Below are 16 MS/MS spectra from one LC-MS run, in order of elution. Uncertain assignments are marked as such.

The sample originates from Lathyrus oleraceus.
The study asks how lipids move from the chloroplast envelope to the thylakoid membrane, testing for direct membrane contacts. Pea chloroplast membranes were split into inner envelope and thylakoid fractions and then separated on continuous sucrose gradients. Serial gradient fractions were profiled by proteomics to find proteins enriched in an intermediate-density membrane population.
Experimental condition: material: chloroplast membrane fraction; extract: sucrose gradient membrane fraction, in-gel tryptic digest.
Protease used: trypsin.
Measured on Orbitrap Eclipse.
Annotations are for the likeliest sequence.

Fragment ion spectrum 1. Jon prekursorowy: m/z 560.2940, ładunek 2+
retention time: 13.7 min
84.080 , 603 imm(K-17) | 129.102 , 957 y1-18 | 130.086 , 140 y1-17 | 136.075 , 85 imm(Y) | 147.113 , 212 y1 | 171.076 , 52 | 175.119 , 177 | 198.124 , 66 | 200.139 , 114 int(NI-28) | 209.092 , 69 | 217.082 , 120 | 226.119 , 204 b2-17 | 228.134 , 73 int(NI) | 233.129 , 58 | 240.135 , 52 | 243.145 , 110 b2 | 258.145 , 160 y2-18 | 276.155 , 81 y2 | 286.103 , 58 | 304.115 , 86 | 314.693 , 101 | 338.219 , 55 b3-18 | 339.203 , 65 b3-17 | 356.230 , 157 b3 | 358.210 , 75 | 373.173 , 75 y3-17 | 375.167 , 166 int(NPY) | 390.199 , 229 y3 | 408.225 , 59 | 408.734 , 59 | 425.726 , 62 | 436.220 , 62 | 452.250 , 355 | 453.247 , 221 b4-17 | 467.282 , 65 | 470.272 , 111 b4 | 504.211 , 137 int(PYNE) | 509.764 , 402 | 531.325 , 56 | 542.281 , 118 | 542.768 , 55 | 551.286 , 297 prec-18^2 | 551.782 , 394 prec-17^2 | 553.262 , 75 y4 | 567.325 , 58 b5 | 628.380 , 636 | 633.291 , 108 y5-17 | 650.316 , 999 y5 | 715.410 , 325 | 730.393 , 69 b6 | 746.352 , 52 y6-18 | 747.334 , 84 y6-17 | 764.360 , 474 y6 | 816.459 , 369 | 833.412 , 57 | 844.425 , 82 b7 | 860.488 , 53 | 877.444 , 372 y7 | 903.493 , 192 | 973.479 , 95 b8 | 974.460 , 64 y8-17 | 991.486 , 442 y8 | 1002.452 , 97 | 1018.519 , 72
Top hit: KNINPYNEK
Confidence: 99%
Share of listed intensity explained: 66% | Species: Pisum sativum | Peptide ends: one end was not made by the enzyme

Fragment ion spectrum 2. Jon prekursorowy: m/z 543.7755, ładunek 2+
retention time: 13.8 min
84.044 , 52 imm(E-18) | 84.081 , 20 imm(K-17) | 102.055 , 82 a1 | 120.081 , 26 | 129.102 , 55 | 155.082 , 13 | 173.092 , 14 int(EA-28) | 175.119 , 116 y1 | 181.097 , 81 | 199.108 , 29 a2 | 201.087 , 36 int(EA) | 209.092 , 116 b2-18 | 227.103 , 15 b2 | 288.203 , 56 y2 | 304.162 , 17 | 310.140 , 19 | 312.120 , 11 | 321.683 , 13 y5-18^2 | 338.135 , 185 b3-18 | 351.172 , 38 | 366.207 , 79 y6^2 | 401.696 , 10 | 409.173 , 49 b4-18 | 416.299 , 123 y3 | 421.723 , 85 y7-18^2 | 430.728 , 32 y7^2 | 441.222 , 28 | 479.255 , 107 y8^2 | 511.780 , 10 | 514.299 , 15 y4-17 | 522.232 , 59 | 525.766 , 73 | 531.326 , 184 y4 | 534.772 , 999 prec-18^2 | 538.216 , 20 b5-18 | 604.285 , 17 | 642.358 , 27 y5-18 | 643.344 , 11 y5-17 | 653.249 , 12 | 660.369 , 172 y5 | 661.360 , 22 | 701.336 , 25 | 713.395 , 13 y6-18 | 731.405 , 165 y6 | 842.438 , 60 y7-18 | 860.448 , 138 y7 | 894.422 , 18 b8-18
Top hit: Q(deam)PEAEDKIR
Confidence: 99%
Share of listed intensity explained: 85%

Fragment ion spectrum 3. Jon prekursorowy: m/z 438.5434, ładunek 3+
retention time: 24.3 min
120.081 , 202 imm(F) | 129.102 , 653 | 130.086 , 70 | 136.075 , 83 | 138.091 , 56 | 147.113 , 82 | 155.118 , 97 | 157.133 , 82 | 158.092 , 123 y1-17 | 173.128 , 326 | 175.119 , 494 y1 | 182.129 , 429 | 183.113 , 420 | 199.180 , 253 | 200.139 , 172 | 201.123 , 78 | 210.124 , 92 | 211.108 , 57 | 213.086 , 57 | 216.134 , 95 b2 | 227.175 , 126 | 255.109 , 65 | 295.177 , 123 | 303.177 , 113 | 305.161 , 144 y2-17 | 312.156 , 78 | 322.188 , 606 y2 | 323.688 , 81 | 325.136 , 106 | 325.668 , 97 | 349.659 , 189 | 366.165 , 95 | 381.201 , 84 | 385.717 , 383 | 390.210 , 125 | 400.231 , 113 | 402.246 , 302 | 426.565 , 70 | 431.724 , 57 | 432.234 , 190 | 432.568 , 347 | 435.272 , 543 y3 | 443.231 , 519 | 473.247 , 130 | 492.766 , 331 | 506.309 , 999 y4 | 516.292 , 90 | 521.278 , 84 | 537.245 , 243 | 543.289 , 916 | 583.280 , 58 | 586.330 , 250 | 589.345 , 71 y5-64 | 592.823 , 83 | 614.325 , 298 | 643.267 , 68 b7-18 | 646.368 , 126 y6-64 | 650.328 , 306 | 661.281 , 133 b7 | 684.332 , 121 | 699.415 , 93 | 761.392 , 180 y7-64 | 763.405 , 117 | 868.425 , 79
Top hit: SKDGTN(deam)GM(ox)AIFR
Confidence: 95%
Share of listed intensity explained: 29% | Species: Pisum sativum

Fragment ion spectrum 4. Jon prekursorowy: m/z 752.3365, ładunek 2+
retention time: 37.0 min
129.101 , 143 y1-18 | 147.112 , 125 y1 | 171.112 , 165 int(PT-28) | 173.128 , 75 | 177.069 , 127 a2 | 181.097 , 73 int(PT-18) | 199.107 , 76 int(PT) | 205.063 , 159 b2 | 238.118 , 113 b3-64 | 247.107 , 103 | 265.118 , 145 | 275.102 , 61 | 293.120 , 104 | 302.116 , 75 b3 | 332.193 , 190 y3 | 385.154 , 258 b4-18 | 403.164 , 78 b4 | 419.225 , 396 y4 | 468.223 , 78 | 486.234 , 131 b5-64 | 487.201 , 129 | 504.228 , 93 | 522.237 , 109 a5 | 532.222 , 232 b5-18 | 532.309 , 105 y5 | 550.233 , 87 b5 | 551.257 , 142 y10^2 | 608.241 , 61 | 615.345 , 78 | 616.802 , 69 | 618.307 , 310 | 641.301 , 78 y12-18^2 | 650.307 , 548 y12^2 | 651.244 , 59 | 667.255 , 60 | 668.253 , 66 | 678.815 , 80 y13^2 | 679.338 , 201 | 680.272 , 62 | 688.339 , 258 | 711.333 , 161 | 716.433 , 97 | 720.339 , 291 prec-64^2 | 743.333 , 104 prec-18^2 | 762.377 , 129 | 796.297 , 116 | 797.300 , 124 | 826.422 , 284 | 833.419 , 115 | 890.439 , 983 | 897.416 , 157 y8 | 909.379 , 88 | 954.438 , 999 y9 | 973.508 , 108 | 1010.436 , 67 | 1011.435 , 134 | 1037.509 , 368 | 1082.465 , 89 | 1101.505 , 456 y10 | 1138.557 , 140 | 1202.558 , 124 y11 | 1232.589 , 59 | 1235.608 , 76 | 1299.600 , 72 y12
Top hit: M(ox)GPTFGAM(diox)MISGQK
Confidence: 55%
Other contenders: M(ox)GPTFGAMM(diox)ISGQK (35%)
Species: Pisum sativum

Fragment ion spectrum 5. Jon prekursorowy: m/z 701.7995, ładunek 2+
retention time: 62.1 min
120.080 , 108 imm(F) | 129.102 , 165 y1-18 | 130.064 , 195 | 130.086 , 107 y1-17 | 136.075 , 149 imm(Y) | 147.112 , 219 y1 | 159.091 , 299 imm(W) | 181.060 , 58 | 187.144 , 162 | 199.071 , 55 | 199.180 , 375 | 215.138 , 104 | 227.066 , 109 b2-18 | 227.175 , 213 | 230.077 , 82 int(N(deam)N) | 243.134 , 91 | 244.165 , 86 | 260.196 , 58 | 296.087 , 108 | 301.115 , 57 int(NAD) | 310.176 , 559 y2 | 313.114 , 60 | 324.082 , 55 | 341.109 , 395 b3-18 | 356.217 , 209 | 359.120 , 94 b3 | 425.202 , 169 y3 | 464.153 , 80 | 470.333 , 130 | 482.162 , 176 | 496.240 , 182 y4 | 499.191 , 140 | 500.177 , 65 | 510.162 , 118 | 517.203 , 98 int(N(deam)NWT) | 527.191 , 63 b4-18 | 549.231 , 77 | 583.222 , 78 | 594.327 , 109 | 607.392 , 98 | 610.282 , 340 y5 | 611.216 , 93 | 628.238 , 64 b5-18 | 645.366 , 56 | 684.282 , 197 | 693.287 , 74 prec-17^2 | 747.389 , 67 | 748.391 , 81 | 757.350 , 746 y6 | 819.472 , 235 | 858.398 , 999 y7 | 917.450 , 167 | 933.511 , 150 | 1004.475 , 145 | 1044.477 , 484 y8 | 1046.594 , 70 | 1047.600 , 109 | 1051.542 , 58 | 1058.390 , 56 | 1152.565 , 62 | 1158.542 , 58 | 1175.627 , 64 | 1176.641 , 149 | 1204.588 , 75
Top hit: EN(deam)NWTFNADYK
Confidence: 75%
Other contenders: ENN(deam)WTFNADYK (20%)
Species: Pisum sativum

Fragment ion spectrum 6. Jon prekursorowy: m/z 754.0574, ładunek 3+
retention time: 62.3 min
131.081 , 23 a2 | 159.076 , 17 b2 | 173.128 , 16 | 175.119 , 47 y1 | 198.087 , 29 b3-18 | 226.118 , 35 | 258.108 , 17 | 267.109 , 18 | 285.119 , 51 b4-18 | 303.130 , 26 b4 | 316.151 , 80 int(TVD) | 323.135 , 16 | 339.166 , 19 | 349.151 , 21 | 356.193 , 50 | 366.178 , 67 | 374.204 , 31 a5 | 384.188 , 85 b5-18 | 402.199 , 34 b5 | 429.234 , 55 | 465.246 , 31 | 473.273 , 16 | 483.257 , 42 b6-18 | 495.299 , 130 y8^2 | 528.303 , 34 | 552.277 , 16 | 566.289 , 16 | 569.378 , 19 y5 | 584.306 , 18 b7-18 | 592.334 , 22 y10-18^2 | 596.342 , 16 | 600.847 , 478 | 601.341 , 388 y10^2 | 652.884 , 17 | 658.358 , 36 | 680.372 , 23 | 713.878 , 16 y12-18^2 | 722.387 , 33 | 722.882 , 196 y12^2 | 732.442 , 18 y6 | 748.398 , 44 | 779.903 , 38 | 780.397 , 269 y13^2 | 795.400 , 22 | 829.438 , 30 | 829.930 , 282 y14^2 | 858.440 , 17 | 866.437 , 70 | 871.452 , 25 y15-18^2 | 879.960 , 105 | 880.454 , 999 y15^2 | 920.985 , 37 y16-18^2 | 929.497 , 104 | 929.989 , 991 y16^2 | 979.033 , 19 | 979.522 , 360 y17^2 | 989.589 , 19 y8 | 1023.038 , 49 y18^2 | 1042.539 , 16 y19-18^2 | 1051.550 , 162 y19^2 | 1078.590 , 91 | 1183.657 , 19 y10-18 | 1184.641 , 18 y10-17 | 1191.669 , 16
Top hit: GTGSVVTVDQDPN(deam)TRYPVVVR
Confidence: 85%
Other contenders: GTGSVVTVDQ(deam)DPNTRYPVVVR (15%)
Share of listed intensity explained: 74% | Species: Pisum sativum

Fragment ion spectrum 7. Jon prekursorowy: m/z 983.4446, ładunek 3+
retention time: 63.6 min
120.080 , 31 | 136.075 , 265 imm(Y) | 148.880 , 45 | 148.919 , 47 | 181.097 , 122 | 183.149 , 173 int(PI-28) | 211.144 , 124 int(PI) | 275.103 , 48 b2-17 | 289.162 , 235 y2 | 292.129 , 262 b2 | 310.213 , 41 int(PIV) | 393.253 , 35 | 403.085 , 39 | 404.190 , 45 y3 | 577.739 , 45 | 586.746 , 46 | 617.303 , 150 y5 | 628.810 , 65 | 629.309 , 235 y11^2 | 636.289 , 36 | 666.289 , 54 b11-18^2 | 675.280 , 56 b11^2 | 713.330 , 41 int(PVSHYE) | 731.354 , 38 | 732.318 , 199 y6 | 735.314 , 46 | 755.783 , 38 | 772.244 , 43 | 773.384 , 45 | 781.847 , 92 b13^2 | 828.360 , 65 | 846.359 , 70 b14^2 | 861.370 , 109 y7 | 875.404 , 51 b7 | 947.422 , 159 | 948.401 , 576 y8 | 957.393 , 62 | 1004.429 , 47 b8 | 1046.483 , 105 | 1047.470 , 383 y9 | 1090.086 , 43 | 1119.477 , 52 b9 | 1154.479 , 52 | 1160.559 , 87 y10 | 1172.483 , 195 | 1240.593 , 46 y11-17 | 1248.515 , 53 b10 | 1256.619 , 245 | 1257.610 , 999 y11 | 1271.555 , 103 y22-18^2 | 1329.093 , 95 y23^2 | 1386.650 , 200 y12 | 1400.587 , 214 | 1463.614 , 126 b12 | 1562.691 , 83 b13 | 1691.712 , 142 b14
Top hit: YQPVSHYEDETNVEPIVSEDNVN(deam)NR
Confidence: 95%
Share of listed intensity explained: 74% | Species: Pisum sativum

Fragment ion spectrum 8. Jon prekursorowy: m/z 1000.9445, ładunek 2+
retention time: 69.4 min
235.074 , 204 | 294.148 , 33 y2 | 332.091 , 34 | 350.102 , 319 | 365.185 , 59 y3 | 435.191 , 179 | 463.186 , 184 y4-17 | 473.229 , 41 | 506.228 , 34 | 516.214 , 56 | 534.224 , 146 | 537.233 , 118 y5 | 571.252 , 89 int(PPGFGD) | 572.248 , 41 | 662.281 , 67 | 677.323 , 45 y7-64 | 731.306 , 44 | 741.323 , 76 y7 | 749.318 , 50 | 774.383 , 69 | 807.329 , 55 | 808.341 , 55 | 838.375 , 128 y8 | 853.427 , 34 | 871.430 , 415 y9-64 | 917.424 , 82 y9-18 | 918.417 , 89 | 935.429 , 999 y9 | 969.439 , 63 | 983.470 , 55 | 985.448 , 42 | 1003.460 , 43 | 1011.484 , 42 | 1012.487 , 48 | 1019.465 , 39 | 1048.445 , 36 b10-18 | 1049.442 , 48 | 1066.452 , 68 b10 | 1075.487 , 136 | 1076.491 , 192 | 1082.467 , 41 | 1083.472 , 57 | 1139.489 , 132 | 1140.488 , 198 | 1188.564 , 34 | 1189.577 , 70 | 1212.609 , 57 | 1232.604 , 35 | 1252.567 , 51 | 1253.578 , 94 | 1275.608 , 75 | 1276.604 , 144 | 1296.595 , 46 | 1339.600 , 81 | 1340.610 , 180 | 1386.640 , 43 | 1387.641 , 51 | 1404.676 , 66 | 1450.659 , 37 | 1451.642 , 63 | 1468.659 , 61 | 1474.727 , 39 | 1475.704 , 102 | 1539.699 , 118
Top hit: MSDIAQSLGM(diox)PPGFGDAM(ox)K
Confidence: 20%
Other contenders: M(diox)SDIAQSLGMPPGFGDAM(ox)K (15%); other (65%)

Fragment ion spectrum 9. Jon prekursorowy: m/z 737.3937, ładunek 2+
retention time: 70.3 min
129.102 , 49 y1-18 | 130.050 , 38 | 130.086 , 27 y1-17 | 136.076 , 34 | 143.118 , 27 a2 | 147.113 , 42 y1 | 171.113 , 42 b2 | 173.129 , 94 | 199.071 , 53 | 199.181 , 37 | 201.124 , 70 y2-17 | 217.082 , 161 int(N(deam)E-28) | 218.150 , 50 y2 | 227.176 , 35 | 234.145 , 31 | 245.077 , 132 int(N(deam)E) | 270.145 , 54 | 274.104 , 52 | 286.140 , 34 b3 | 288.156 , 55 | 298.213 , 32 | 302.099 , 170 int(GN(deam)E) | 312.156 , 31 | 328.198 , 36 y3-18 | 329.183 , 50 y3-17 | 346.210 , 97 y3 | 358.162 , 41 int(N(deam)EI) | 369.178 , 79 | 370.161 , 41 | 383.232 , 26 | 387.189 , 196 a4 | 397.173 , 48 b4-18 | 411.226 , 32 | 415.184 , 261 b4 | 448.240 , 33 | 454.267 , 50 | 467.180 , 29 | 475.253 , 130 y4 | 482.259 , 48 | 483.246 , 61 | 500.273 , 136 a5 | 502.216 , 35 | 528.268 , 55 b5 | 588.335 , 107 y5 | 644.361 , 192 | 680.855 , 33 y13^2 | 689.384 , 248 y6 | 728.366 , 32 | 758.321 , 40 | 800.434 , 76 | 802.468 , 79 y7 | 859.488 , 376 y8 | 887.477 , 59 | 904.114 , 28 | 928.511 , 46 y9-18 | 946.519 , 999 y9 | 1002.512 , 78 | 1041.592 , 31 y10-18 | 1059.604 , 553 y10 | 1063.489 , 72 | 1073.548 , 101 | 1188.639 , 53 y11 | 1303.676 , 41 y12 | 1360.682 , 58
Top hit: LGN(deam)EISGLTLEQAK
Confidence: 99%
Share of listed intensity explained: 72% | Species: Pisum sativum

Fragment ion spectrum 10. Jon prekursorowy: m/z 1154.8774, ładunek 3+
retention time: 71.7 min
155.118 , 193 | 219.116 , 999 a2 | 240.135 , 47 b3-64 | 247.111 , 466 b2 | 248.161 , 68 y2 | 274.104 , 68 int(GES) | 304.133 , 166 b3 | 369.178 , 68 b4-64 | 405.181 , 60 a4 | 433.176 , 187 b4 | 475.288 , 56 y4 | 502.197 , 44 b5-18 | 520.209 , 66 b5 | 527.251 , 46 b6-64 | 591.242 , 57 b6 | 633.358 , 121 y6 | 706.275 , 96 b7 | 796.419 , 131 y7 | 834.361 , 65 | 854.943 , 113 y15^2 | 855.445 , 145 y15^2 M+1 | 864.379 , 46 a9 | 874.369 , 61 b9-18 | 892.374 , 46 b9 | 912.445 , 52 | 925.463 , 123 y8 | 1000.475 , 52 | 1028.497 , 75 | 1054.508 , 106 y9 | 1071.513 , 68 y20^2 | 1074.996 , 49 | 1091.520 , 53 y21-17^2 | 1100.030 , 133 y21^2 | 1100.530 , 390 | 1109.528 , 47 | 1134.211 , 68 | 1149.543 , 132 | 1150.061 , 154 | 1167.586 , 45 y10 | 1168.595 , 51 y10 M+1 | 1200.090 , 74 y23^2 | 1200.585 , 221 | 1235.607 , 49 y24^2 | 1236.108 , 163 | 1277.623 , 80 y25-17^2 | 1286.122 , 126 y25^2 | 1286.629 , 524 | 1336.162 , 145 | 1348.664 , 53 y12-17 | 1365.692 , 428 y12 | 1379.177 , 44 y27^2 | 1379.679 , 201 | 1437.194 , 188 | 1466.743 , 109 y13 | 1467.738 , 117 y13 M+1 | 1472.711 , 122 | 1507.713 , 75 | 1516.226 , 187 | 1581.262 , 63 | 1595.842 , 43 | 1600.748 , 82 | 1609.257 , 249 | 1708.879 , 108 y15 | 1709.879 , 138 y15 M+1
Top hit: M(ox)VGESADSVTATVGSGSSN(deam)NKTPTLEEYGTNLTK
Confidence: 90%
Share of listed intensity explained: 59%

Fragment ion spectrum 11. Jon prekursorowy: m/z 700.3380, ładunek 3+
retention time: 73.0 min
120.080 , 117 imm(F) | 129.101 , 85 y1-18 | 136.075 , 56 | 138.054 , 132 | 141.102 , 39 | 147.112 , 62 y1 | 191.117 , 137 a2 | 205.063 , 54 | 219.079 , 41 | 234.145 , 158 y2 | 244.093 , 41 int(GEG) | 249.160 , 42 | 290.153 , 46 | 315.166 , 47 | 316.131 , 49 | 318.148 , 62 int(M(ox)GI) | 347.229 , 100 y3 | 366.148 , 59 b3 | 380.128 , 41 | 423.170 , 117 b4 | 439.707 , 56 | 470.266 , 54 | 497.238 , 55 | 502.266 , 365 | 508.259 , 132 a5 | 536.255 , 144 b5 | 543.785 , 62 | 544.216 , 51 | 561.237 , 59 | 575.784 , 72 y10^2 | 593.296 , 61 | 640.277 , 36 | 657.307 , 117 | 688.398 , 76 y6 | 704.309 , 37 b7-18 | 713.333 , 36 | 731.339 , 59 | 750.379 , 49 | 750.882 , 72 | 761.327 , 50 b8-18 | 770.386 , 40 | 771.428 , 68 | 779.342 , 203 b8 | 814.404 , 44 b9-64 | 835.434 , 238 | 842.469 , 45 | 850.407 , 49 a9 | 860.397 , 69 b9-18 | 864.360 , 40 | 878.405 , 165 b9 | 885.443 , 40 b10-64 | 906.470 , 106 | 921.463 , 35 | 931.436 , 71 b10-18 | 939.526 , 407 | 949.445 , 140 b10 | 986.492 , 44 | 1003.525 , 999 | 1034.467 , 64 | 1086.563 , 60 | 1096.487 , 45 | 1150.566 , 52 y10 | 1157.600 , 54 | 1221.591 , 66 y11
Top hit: AFM(ox)GIGEGVAMPAM(diox)NNILSK
Confidence: 70%
Other contenders: AFM(ox)GIGEGVAM(diox)PAMNNILSK (15%)

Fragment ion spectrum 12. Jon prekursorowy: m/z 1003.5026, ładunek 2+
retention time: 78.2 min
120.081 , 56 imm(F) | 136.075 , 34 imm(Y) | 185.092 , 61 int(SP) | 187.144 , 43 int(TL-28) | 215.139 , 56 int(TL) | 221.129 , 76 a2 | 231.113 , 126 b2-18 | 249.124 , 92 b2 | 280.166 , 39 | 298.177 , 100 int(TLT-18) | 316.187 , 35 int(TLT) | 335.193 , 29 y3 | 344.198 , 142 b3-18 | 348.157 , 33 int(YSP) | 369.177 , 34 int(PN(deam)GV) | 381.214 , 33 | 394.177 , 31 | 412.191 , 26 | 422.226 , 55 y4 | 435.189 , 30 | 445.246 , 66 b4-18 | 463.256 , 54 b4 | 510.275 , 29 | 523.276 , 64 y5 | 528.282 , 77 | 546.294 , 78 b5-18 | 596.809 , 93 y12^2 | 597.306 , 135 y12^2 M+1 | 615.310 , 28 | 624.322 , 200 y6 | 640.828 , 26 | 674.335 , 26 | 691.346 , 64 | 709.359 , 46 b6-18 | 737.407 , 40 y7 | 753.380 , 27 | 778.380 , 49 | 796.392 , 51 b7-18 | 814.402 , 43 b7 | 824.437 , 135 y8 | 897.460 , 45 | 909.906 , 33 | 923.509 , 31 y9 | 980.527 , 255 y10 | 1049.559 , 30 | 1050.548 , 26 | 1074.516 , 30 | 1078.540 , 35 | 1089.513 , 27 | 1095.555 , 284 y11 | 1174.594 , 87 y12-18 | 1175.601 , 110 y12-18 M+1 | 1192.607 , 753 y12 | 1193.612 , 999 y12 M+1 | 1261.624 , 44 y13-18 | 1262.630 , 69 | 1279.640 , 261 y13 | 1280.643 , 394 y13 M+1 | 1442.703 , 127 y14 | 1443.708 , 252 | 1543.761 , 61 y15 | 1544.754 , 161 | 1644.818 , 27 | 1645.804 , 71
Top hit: FTLTTYSPN(deam)GVSITTSSTK
Confidence: 99%
Share of listed intensity explained: 81% | Species: Pisum sativum

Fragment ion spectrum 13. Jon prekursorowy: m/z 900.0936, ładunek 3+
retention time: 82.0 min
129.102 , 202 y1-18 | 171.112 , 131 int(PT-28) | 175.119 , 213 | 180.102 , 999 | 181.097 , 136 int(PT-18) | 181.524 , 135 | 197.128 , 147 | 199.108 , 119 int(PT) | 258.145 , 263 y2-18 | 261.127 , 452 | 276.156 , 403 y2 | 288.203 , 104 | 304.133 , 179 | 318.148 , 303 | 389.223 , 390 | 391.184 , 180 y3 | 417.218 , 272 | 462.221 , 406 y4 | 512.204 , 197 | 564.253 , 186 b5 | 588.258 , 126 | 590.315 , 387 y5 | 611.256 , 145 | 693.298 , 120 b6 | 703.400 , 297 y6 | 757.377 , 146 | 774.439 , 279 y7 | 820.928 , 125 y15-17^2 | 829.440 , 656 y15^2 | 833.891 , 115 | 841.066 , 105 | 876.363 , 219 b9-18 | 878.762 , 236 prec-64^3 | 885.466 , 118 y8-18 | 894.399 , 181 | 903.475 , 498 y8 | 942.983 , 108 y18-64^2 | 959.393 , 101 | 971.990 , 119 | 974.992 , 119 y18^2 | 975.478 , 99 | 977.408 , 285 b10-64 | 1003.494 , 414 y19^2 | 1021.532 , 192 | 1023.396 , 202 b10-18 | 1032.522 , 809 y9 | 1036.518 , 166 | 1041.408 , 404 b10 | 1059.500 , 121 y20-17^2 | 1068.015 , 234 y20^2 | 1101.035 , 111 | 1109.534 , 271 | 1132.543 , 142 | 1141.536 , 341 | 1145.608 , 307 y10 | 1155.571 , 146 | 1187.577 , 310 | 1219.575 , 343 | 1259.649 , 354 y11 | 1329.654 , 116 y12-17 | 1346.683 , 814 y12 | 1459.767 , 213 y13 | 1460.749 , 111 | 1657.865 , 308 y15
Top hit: LMGVM(diox)EGGSM(ox)PTLSNLEEALKADEK
Confidence: 65%
Other contenders: LM(diox)GVMEGGSM(ox)PTLSNLEEALKADEK (25%)
Species: Pisum sativum

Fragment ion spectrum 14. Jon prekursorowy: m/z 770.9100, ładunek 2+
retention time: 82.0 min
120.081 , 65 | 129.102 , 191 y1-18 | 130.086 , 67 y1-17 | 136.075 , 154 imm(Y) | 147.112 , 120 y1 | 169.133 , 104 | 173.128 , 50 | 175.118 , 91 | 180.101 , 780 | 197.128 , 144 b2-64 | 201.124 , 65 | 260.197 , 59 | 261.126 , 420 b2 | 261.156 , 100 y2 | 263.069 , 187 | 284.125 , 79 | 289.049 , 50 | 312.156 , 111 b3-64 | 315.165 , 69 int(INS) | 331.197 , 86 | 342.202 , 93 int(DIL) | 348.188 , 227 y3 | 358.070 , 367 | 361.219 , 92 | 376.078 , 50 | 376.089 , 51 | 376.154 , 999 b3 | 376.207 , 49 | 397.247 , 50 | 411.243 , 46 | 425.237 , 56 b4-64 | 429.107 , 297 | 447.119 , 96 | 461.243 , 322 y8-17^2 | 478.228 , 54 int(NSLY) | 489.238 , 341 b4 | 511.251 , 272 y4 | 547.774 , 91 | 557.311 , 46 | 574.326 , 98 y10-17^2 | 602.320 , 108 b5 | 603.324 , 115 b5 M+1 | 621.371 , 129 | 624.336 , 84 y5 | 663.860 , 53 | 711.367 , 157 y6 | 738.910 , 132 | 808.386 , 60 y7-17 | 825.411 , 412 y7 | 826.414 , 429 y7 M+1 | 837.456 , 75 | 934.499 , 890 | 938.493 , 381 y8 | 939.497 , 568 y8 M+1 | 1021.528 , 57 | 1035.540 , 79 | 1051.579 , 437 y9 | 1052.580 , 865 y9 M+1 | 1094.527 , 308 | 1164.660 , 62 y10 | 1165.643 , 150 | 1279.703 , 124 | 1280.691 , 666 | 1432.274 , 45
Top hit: LM(ox)DILINSLYSNK with an M+1 precursor
Confidence: 99%
Share of listed intensity explained: 57% | Species: Pisum sativum

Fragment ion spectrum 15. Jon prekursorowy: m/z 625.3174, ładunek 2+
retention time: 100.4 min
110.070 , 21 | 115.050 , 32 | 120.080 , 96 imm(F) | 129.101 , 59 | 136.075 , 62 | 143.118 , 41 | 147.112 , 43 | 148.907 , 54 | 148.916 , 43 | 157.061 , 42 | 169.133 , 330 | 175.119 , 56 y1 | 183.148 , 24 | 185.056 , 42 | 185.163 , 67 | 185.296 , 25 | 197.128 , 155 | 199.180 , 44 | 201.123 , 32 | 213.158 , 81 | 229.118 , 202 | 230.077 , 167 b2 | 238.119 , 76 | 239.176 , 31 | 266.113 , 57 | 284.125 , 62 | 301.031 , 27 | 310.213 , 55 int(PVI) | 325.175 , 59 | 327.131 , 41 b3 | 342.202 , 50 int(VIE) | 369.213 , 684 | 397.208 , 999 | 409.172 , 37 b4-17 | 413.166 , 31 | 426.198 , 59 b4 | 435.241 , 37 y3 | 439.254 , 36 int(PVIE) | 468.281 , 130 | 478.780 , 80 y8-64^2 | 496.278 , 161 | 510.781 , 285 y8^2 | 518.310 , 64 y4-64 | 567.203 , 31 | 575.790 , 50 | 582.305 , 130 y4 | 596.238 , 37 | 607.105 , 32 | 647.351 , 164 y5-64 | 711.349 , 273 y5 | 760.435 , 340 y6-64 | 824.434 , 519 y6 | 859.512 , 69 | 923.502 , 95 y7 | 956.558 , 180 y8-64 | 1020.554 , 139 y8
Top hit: NN(deam)PVIEFLM(ox)R
Confidence: 80%
Other contenders: N(deam)NPVIEFLM(ox)R (15%)
Species: Pisum sativum

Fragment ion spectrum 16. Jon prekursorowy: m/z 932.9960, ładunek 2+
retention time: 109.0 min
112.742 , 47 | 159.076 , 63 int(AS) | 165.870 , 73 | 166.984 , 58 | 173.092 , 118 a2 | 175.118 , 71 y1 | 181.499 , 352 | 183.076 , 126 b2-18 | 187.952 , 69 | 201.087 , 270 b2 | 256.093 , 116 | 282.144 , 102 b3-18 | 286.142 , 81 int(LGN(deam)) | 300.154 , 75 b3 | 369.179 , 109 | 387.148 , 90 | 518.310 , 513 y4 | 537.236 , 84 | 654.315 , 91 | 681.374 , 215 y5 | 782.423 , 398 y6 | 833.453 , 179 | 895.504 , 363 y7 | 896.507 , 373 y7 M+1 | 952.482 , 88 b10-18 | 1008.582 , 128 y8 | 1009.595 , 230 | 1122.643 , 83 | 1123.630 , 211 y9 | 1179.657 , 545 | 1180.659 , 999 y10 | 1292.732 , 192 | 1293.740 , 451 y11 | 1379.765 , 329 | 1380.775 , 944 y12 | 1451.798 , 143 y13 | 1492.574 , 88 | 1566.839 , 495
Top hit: EAVNASLGN(deam)LLTYPFVR
Confidence: 70%
Other contenders: EAVN(deam)ASLGNLLTYPFVR (15%); other (15%)